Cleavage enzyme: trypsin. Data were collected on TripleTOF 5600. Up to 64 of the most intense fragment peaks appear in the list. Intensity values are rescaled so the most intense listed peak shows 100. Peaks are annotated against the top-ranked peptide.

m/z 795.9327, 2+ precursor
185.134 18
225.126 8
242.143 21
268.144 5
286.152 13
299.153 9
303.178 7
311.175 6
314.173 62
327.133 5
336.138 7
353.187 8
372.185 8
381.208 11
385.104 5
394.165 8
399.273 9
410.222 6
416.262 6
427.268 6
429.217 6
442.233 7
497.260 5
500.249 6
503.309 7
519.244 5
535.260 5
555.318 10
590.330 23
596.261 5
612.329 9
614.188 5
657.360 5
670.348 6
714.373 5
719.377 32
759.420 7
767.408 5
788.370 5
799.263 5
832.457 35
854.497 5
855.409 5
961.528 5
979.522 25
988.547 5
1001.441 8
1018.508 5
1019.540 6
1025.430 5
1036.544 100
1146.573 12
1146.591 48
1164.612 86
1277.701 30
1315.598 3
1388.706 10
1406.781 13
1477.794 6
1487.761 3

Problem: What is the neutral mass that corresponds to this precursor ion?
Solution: 1589.851 Da, obtained as 2 × (m/z − 1.00728).

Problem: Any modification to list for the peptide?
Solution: None to report.

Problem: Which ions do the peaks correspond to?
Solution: {"y9": 1036.544, "y10": 1164.612, "b3": 314.173, "y10-18": 1146.591, "y7": 832.457, "y6": 719.377, "y11": 1277.701, "y8": 979.522, "y5": 590.330, "y2-17": 286.152, "b5": 555.318, "y12-18": 1388.706, "b6": 612.329, "y2": 303.178, "AEIQ internal": 442.233, "b7": 759.420, "y13": 1477.794, "y3": 416.262, "y9-17": 1019.540, "b8-18": 854.497, "y8-18": 961.528}

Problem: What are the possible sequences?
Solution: {"IAEIQGFLESSIQR": "99%"}

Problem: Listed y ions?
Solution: y2, y3, y5, y6, y7, y8, y9, y10, y11 and y13.

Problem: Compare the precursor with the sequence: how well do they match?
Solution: The calculated m/z comes out at 795.9279, for an error of +6.0 ppm.